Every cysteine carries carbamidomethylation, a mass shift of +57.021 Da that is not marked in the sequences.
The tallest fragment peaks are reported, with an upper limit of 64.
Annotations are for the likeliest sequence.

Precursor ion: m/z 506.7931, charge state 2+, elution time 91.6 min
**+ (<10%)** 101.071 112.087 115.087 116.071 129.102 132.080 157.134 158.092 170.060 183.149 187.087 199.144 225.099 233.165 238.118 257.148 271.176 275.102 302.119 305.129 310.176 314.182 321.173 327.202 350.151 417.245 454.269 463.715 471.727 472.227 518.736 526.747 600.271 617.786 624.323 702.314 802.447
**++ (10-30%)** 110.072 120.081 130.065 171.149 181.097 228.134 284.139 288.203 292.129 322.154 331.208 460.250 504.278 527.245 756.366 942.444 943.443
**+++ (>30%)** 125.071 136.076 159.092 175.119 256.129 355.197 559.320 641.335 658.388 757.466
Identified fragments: y1 +R (175.119) | y3 +GV (331.208) | y4 +E (460.250) | y5 +V (559.320) | y6 +V (658.388) | b2 +(fo)-NI (256.129) | b3 +V (355.197) | b4 +V (454.269) | y1-NH3 (158.092) | y3-NH3 (314.182) | b2-H2O (238.118) | a2 (228.134) | a3 (327.202) | int. VV-CO (171.149) | int. VV (199.144) | imm R-NH3 (112.087)
Peptide call: (fo)-NIVVVEGVR - 85%
Chemical formula: C44H77N13O14
Calculated monoisotopic mass: 1011.5713 Da
Share of listed intensity explained: 42%
Cleavages seen: 6 of 8
From protein: Trifunctional enzyme subunit beta, mitochondrial (Hadhb, Q99JY0)
Taxon: Mus musculus
Precursor neutral mass: 1011.572 Da
Residues the ladder does not order: N1-I2, G7-V8

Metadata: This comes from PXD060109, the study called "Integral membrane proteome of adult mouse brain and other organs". The sample analysed here came from Mus musculus. Sample details: genotype: wild type; material: heart; extract: integral membrane fraction (carbonate-extracted); time: adult. The protease used was trypsin.